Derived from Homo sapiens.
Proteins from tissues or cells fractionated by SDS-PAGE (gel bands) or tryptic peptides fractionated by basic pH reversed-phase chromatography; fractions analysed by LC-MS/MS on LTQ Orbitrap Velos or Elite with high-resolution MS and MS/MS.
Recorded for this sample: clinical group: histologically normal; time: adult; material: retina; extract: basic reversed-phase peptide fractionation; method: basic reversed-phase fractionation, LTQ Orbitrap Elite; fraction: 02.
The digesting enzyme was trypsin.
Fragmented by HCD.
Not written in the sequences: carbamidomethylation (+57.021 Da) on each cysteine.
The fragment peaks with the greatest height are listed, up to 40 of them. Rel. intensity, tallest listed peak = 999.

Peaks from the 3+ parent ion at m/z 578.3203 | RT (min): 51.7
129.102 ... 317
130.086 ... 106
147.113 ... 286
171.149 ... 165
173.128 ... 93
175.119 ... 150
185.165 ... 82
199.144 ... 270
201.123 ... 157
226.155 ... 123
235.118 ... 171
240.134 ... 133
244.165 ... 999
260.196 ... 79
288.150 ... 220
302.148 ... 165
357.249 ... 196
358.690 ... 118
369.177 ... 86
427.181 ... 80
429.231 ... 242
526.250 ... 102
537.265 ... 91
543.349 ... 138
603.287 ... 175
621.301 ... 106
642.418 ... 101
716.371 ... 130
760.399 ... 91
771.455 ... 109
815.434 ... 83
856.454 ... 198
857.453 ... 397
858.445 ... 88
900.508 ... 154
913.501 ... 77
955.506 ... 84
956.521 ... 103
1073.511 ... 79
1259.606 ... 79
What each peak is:
m/z 147.113: y1
m/z 244.165: y2
m/z 357.249: y3
m/z 543.349: y5
m/z 642.418: y6
m/z 771.455: y7
m/z 900.508: y8
m/z 621.301: b5
m/z 129.102: y1-18
m/z 130.086: y1-17
m/z 226.155: y2-18
m/z 240.134: b2-18
m/z 369.177: b3-18
m/z 603.287: b5-18
m/z 302.148: b5-18^2
m/z 716.371: b6-18
m/z 358.690: b6-18^2
m/z 815.434: b7-18
m/z 537.265: b9-18^2
m/z 235.118: internal PH
Proposed sequence: EKEPHLVEEVSVLPK (near certain)
Molecular formula: C78H129N19O25; Calculated monoisotopic mass: 1731.9407 Da; Precursor error: -0.9 ppm; Share of listed intensity explained: 57%; Protein match: PDZ domain-containing protein 8 (PDZD8, Q8NEN9); Residues: 812-826; Taxon: Homo sapiens; Observed mass: 1731.939 Da; Order not shown by the fragments: E1-H5, L6-V7, S11-V12